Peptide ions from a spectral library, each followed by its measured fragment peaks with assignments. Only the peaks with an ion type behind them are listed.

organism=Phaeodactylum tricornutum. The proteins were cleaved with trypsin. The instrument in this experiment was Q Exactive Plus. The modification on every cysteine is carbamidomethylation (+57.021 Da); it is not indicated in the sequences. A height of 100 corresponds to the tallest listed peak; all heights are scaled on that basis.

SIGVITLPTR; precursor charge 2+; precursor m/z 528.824
mz=74.06, relInt=5, ion=imm(T);
mz=86.10, relInt=100, ion=imm(L/I);
mz=129.10, relInt=31, ion=int. GV-CO;
mz=143.12, relInt=19, ion=int. IG-CO;
mz=157.10, relInt=3, ion=int. GV;
mz=171.11, relInt=4, ion=int. IG;
mz=173.13, relInt=78, ion=a2;
mz=175.12, relInt=17, ion=y1;
mz=185.16, relInt=5, ion=int. VI-CO;
mz=197.13, relInt=4, ion=int. IT-H2O;
mz=201.12, relInt=26, ion=b2;
mz=213.16, relInt=4, ion=int. VI;
mz=215.14, relInt=7, ion=int. IT;
mz=258.14, relInt=27, ion=b3;
mz=329.22, relInt=8, ion=a4;
mz=356.19, relInt=11, ion=y3-NH3;
mz=357.22, relInt=4, ion=b4;
mz=373.22, relInt=11, ion=y3;
mz=486.30, relInt=7, ion=y4;
mz=587.35, relInt=23, ion=y5;
mz=700.43, relInt=32, ion=y6;
mz=799.50, relInt=3, ion=y7;
mz=856.52, relInt=39, ion=y8
How sure: confident

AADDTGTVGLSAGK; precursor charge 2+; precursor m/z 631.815
mz=115.09, relInt=96, ion=a2;
mz=129.10, relInt=90, ion=y1-H2O;
mz=130.09, relInt=22, ion=y1-NH3;
mz=143.08, relInt=100, ion=b2;
mz=147.11, relInt=28, ion=y1;
mz=159.08, relInt=18, ion=int. TG;
mz=186.12, relInt=19, ion=y2-H2O;
mz=187.07, relInt=16, ion=int. AD;
mz=204.13, relInt=42, ion=y2;
mz=217.08, relInt=12, ion=int. DT;
mz=231.06, relInt=13, ion=int. DD;
mz=258.11, relInt=33, ion=b3;
mz=275.17, relInt=28, ion=y3;
mz=302.10, relInt=14, ion=int. ADD;
mz=332.11, relInt=17, ion=int. DDT;
mz=362.20, relInt=49, ion=y4;
mz=373.13, relInt=14, ion=b4;
mz=475.29, relInt=13, ion=y5;
mz=532.31, relInt=66, ion=y6;
mz=732.42, relInt=22, ion=y8;
mz=789.44, relInt=63, ion=y9;
mz=890.49, relInt=24, ion=y10;
mz=1005.52, relInt=16, ion=y11;
mz=1120.54, relInt=18, ion=y12
How sure: confident